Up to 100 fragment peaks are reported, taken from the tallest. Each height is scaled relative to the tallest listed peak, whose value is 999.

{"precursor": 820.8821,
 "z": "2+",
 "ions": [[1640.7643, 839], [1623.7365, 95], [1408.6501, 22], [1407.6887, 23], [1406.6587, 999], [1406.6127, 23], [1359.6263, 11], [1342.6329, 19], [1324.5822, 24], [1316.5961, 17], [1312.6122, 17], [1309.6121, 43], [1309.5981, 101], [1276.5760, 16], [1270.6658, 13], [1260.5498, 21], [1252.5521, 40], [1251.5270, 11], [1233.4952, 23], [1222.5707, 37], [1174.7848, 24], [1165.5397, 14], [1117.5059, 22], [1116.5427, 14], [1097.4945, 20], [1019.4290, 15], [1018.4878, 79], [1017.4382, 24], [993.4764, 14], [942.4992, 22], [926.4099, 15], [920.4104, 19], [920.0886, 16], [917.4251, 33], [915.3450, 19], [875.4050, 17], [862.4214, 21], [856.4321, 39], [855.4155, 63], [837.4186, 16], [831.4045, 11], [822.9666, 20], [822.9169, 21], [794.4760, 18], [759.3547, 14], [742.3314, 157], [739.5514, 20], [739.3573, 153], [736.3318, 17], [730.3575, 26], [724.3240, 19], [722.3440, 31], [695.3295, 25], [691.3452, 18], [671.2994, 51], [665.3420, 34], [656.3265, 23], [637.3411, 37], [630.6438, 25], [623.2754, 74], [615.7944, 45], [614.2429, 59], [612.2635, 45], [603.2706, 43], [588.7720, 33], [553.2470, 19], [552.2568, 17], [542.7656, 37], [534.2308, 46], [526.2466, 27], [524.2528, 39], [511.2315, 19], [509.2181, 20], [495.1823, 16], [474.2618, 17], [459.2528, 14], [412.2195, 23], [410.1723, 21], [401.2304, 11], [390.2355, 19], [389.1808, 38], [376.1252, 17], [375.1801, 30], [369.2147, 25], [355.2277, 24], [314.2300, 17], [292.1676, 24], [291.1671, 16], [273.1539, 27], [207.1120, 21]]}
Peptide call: YAPSGFYIASGDVSGK, carrying a sodium ion in place of a proton (+21.982 Da) at an undetermined site
Match confidence: 90%
From protein: WD repeat-containing protein 1 (WDR1, O75083)
Protein's organism: Homo sapiens
Ion assignments:
  207.1120 a2
  273.1539 y3-H2O
  291.1671 y3
  389.1808 PSGF internal
  390.2355 y4
  603.2706 y12-NH3++
  623.2754 b6
  671.2994 y7
  695.3295 y14-NH3++
  724.3240 y8-H2O
  730.3575 y15-H2O++
  739.3573 y15++
  742.3314 y8
  837.4186 y9-H2O
  855.4155 y9
  1018.4878 y10
  1165.5397 y11
  1222.5707 y12
  1233.4952 b12-H2O
  1251.5270 b12
  1309.5981 y13
  1406.6587 y14
  1640.7643 parent

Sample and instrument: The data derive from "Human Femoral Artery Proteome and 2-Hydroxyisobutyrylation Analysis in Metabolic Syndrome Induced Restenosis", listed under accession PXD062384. The sample originates from Homo sapiens. Digest: trypsin. Note that the instrument was timsTOF Pro. Charge deconvolution was applied to those fragments whose charge was readable.